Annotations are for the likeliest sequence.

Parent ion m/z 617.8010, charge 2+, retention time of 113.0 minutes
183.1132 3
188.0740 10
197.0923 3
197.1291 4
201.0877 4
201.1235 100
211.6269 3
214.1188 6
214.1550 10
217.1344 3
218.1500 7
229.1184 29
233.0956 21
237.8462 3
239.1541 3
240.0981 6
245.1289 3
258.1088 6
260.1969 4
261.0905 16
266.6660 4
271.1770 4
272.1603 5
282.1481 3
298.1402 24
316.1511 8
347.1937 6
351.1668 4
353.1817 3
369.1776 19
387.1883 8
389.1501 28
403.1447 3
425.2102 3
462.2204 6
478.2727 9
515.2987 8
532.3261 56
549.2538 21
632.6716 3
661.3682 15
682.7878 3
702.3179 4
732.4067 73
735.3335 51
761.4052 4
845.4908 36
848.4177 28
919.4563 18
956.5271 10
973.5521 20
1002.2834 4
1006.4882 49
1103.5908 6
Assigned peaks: {"y2": 218.15, "y3": 347.19, "y4": 462.22, "y5": 549.25, "y6": 735.33, "y7": 848.42, "y8": 919.46, "y9": 1006.49, "b2": 229.12, "b3": 316.15, "b4": 387.19, "b3-18": 298.14, "b4-18": 369.18, "a2": 201.12, "internal-EA": 201.09, "internal-ISA": 272.16, "internal-SDEA": 403.14}
Sequences that fit:
- DISAIWSDEAK (99%)
Mods: none
Theoretical neutral mass: 1233.5877 Da
Precursor error: -0.2 ppm
From protein: Adenylosuccinate lyase (purB, Q8KDQ6)
Species: Chlorobaculum tepidum
Precursor neutral mass: 1233.587 Da
Residues the ladder does not order: D1-I2, A10-K11
Another precursor seems to contribute: MEQIAEPFIR, 2+, precursor 617.32. Ions: b2 261.09, b3 389.15, y4 532.33, y5 661.37, b6 702.32, y6 732.41, y7 845.49, y8 973.55

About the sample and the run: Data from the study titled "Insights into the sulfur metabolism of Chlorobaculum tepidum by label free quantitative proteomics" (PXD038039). Sample organism: Chlorobaculum tepidum TLS. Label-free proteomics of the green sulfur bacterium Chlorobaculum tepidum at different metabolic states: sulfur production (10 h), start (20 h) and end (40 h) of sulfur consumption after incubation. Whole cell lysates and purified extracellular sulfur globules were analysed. Sample details: material: whole cell lysate; time: 40 hours post incubation. The protease here was trypsin. Fragmentation used: HCD.